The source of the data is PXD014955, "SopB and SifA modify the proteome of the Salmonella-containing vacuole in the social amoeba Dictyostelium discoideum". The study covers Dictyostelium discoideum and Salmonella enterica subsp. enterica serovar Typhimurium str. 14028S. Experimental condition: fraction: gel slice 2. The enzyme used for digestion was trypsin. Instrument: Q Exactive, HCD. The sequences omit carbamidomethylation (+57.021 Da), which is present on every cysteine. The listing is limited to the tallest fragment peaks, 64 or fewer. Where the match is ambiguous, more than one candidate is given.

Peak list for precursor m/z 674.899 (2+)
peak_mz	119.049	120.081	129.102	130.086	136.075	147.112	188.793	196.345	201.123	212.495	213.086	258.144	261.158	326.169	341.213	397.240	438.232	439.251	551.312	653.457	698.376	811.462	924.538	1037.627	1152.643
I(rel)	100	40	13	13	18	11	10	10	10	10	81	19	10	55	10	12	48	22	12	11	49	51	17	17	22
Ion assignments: 120.081 Imm-F | 129.102 y1-H2O | 130.086 y1-NH3 | 136.075 Imm-Y | 147.112 y1 | 213.086 internal PD | 258.144 y2-NH3 | 261.158 internal LF | 326.169 internal PDL | 438.232 y3 | 439.251 internal PDLL | 551.312 y4 | 698.376 y5 | 811.462 y6 | 924.538 y7 | 1037.627 y8 | 1152.643 y9
Assignment: VPDLLLFLYQK, near certain
Mods: none | Molecular formula: C67H105N13O16 | Calculated monoisotopic mass: 1347.7802 Da | Explained intensity: 74% | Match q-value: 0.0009